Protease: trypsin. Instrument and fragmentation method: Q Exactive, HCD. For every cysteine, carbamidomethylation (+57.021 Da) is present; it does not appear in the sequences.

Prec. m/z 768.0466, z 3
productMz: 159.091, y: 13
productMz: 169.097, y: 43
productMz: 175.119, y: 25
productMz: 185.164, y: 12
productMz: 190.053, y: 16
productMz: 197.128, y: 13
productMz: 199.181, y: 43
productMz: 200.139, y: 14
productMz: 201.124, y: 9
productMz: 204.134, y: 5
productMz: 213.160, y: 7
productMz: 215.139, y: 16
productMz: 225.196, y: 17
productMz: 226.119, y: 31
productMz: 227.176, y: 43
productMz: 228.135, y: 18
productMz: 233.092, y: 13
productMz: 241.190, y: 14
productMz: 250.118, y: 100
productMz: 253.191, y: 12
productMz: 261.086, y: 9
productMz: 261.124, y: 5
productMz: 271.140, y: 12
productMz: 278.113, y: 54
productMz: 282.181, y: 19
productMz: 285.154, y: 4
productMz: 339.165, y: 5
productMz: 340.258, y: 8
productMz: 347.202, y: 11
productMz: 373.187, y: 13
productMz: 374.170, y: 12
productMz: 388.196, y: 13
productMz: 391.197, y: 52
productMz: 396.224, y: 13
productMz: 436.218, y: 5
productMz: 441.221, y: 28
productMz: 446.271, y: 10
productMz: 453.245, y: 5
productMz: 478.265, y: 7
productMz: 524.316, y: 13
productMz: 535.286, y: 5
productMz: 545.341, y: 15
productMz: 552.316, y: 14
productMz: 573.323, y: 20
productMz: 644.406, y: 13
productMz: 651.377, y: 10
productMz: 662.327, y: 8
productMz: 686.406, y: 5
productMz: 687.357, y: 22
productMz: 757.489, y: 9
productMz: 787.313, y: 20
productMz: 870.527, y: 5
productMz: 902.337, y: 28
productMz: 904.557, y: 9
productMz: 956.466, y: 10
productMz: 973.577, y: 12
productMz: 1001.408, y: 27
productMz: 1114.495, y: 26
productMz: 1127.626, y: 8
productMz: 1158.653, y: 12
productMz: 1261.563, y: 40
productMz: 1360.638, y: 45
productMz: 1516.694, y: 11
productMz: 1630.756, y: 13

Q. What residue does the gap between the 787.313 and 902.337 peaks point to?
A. The gap is 115.024, which matches aspartate (D), residue mass 115.027.

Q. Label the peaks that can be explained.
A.
175.12 → y1 +R
441.22 → y3 +HE
787.31 → y6 +CAD
902.34 → y7 +D
1001.41 → y8 +V
1114.50 → y9 +L
1261.56 → y10 +F
1360.64 → y11 +V
1630.76 → y14 +NGV
956.47 → y17++ +PAI
278.11 → b2 +NY
391.20 → b3 +L
261.09 → b2-NH3
373.19 → b3-H2O
374.17 → b3-NH3
250.12 → a2
169.10 → int(PA)
185.16 → int(LV-CO)
200.14 → int(IN-CO)
213.16 → int(LV)
228.14 → int(IN)
271.14 → int(NGV)
282.18 → int(LPA)
285.15 → int(ING)
396.22 → int(PAIN)
453.25 → int(PAING)
552.32 → int(PAINGV)

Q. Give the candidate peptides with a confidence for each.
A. NYLPAINGVVFLVDCADHER - 99%

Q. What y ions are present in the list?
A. y1, y3, y6, y7, y8, y9, y10, y11, y14 and y17.

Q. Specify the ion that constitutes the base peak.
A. Peak m/z 250.118 -> a2: the first 2 residues (NY), charge 1+, minus CO.

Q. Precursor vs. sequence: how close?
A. Referenced to the computed m/z of 768.0477, the error is -1.4 ppm.

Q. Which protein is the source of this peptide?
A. small monomeric GTPase (SAR1B, A0A674HIJ7), residues 87 to 106 (not unique: other genes encoding it, 1).